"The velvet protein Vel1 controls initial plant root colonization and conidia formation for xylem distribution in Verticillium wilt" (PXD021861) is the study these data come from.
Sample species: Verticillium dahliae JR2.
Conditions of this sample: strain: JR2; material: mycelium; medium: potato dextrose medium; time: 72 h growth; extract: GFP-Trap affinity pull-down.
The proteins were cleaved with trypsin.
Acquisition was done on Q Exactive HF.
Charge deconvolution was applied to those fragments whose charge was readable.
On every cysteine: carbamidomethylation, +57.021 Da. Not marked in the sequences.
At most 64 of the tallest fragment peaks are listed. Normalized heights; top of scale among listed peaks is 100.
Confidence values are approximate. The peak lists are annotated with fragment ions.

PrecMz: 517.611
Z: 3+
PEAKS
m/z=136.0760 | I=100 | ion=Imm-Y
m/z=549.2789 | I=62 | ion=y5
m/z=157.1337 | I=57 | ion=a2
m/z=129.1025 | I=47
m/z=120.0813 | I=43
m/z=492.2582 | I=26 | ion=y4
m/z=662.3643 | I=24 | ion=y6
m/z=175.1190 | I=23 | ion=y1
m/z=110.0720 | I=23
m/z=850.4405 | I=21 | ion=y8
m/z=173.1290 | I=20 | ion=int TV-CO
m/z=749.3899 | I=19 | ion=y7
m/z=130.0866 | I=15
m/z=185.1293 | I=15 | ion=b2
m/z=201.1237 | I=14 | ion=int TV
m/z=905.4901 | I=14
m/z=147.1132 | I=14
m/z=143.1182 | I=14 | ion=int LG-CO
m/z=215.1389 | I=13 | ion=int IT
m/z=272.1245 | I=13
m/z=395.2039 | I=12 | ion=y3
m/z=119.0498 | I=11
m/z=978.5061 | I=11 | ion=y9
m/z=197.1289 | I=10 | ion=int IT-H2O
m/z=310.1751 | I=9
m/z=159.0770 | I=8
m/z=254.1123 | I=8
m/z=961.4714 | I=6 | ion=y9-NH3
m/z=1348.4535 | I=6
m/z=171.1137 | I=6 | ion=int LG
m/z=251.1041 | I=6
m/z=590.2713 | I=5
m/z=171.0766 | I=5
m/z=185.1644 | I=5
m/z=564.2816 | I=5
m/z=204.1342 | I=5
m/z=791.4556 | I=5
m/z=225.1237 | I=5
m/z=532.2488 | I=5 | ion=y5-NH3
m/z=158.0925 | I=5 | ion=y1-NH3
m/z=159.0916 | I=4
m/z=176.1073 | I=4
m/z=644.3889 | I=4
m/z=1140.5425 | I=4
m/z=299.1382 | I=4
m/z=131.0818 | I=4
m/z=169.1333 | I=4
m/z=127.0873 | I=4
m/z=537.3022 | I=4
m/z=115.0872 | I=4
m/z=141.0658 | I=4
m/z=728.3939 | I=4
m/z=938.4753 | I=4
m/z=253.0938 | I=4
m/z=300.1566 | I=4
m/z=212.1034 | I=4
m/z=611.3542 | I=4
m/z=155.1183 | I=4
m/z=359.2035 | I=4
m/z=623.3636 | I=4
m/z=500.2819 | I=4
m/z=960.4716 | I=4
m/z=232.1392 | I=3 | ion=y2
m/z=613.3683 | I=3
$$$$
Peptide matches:
* AITSTVQTSLGPYGR | secure
PTMs: none
Elemental formula: C67H111N19O23
Monoisotopic mass: 1549.8100 Da
Matched intensity: 58%
Bond coverage: 10 of 14
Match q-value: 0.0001
Observed mass: 1549.811 Da
Order taken from the database: A1-I2, T3-V6